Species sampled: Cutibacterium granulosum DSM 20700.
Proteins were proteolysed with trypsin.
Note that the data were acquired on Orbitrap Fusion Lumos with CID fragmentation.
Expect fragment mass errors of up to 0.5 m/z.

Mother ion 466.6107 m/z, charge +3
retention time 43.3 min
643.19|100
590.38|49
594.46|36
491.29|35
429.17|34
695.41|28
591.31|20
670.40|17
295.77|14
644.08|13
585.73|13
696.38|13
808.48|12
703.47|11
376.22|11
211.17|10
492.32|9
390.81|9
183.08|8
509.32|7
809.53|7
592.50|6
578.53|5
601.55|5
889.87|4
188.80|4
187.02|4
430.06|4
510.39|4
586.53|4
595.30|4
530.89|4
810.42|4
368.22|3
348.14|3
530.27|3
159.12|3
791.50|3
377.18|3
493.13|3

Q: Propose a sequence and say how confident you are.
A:
  LPQAVWIVDTKK (confidence 0.99)

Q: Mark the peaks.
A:
159.12  immonium W
183.08  a2+
188.80  y3++
211.17  b2+
295.77  y5++
376.22  y3+
377.18  y3+ isotope
429.17  y11+++
491.29  y4+
509.32  b5+
530.27  y9++
590.38  y5+
591.31  y5+ isotope
594.46  y10++
643.19  y11++
695.41  b6+
696.38  b6+ isotope
703.47  y6+
791.50  b7-NH3+
808.48  b7+
809.53  b7+ isotope

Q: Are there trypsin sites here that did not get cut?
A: The missed-cleavage count is 1, with no cut after K11.

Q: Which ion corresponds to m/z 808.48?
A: The peak at m/z 808.48 is assigned to b7+, which represents the first 7 residues (LPQAVWI), charge 1+.

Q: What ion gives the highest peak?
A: The peak at m/z 643.19 comes from y11++, that is, the last 11 residues (PQAVWIVDTKK), charge 2+.